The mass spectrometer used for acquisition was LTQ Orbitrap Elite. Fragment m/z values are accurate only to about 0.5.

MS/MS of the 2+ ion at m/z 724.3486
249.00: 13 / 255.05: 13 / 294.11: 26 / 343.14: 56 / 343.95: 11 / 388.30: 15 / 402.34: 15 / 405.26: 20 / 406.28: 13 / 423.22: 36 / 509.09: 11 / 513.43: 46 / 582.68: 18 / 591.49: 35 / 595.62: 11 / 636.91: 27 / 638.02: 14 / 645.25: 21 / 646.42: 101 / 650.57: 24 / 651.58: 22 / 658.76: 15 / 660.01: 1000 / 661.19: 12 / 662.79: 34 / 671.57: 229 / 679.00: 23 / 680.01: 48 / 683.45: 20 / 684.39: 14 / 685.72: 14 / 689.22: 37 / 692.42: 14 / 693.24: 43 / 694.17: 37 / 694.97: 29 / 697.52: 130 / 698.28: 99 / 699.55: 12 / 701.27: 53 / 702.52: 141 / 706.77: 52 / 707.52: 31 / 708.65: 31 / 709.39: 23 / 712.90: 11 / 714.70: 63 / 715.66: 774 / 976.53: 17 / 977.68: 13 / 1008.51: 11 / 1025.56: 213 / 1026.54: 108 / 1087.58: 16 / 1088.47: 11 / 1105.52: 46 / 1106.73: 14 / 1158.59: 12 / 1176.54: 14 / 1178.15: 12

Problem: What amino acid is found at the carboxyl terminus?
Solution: R, arginine.

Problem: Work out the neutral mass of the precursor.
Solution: 1446.683 Da, the result of (m/z minus 1.00728) times 2.

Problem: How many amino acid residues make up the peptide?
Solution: It contains 12 residues.

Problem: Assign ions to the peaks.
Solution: y11^2 (660.01); p-H2O^2 (715.66); y9 (1025.56); y9 M+1 (1026.54); y3 (343.14); b9 (1105.52); y9^2 (513.43); b3 (423.22); y10^2 (591.49)

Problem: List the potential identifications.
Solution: EHRPPC(cam)AQEAPR, probability 0.99

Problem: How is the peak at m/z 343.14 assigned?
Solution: m/z 343.14 represents y3, namely the last 3 residues (APR), charge 1+.

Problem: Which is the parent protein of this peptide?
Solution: Sequestosome-1 (Sqstm1, Q64337), residues 108 to 119.

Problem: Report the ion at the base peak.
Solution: The signal at m/z 660.01 corresponds to y11^2, namely the last 11 residues (HRPPCAQEAPR), charge 2+.